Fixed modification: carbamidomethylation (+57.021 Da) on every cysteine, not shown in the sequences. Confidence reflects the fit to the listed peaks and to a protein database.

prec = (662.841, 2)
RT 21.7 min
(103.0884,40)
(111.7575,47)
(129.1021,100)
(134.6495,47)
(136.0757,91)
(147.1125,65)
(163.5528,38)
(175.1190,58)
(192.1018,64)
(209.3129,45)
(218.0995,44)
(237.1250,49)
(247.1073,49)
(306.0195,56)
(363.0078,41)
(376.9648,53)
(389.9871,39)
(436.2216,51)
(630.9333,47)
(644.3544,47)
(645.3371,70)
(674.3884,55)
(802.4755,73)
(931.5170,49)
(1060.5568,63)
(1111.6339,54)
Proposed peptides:
#1 YTEEKERLEK (prob. 0.99)
Matched intensity: 37%
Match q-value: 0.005
From protein: Actin filament-associated protein 1-like 2 (AFAP1L2, Q8N4X5)
Neutral mass: 1323.667 Da
Residues the ladder does not order: Y1-T2, K5-E9
Ion assignments: 147.1125 y1 | 802.4755 y6 | 931.5170 y7 | 1060.5568 y8 | 129.1021 y1-H2O | 247.1073 b2-H2O | 237.1250 a2 | 136.0757 Y immonium

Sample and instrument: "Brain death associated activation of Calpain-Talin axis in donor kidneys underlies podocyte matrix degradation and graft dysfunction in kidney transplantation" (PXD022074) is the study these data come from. Organism of origin: Homo sapiens. Sample conditions: run type: fraction series; material: kidney cortex biopsy, pooled; fraction: gel slice 07. Proteins were proteolysed with trypsin. Instrument used: Q Exactive HF.